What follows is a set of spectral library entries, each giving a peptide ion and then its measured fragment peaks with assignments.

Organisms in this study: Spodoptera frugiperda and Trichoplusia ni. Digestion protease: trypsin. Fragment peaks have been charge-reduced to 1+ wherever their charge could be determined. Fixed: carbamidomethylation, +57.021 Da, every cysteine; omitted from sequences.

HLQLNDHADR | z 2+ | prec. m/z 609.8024
(138.067 1)
(149.045 2)
(167.055 5)
(175.120 9) <y1>
(178.135 2)
(178.235 2)
(206.128 1)
(221.084 3)
(223.156 30) <a2>
(225.043 1)
(239.095 21)
(251.151 35) <b2>
(285.009 8)
(299.063 18)
(344.977 1)
(355.070 100)
(361.198 12) <b3-H2O>
(371.101 1)
(373.080 5)
(379.208 4) <b3>
(415.037 8)
(418.997 5)
(476.220 1) <y8-NH3 2+>
(489.057 3)
(498.242 21) <y4>
(592.280 1)
(600.800 6) <precursor-H2O 2+>
(613.278 1) <y5>
(721.358 5) <b6>
(727.308 9) <y6>
(794.349 2)
(840.396 20) <y7>
(950.448 6) <y8-H2O>
(951.431 17) <y8-NH3>
(968.456 61) <y8>
(1044.493 5) <b9>
(1064.520 1) <y9-NH3>
(1081.541 33) <y9>
(1201.572 6)
(1218.599 67) <precursor>
Certainty: 99%